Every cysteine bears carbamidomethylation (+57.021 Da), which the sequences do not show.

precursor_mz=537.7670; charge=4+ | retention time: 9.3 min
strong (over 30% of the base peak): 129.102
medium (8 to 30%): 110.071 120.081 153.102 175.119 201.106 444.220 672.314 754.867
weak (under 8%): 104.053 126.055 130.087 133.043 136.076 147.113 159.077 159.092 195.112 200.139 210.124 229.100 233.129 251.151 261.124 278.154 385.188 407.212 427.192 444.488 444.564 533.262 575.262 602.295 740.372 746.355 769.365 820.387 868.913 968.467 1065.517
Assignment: DAKPPMPGDRDAKPPMPGDR
Est. probability: 0.90
Elemental formula: C90H146N28O29S2
Error: +6.4 ppm
Intensity explained: 32%
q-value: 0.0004
What each peak is:
- imm M, 104.053
- a2, 159.077
- y1, 175.119
- y7++, 385.188
- y4-NH3, 427.192
- y4, 444.220
- b10++, 533.262
- y5, 575.262
- y6, 672.314
- y14-NH3++, 746.355
- y14++, 754.867
- y7, 769.365
- y15++, 820.387
- y16++, 868.913
- b10, 1065.517

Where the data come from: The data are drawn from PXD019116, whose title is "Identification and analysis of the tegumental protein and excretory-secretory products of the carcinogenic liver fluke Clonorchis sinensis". The study's record names Rattus norvegicus and Clonorchis sinensis. Conditions of this sample: time: adult stage. The digestion used trypsin. Run on LTQ Orbitrap Elite.